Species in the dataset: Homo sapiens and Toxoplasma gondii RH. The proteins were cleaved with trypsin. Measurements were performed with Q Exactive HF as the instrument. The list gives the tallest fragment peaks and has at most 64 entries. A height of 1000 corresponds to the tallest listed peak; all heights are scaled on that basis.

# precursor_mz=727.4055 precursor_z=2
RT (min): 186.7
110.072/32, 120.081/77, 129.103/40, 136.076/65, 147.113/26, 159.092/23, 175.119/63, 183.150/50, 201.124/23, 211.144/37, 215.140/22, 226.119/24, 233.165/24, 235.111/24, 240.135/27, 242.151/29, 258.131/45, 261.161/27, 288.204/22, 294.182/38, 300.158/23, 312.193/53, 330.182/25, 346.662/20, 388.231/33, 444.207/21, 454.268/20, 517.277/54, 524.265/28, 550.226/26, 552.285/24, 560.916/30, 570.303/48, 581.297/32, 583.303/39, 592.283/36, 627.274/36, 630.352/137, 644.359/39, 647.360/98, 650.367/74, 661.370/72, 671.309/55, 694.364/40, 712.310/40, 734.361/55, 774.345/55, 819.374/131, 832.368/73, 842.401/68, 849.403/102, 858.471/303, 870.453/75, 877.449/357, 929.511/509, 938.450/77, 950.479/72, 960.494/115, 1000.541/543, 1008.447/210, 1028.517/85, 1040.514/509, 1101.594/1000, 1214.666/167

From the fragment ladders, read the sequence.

Precursor: m/z 727.4055; charge: 2+; neutral mass: 1452.796 Da.

The y ions, taken from the C-terminus, build up from water plus a proton (19.018):
y1 175.119: +156.101 = R
y(n) 388.231: +213.112 = a gap consistent with G + R, or N + V
y(n) 517.277: +129.046 = E
y(n) 630.352: +113.075 = L/I
y(n) 858.471: +228.119 = a gap consistent with D + L/I, or E + V
y(n) 929.511: +71.040 = A
y(n) 1000.541: +71.030 = A
y(n) 1101.594: +101.053 = T
y(n) 1214.666: +113.072 = L/I
Step from the final y ion to the whole peptide (MH+): 239.14 = residues not identified by this step

b series, reading in from the N-terminus, initial value a proton (1.007):
b(n) 240.135: +239.128 = residues not identified by this step
b(n) 454.268: +214.133 = a gap consistent with L/I + T

From these steps alone: (239.128 Da)LTAA(228.119 Da)LE(213.112 Da)R. L stands for leucine or isoleucine, which have the same mass.

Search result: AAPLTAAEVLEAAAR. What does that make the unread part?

239.128 = AAP (calculated 239.127)
228.119 = EV (calculated 228.111)
213.112 = AAA (calculated 213.111)
Its calculated mass is 1452.794 Da, and the precursor gives 1452.796.

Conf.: 99%
Assignments:
- y(11), 1101.594
- y(10), 1000.541
- y(9), 929.511
- y(8), 858.471
- y(12), 1214.666
- y(6), 630.352
- y(13)-H2O²⁺, 647.360
- y(1), 175.119
- y(5), 517.277
- int. PLT, 312.193
- int. PL-CO, 183.150
- int. PLT-H2O, 294.182
- int. PL, 211.144
- y(4), 388.231
- b(3), 240.135
- int. AEV, 300.158
- int. LT, 215.140
- b(5), 454.268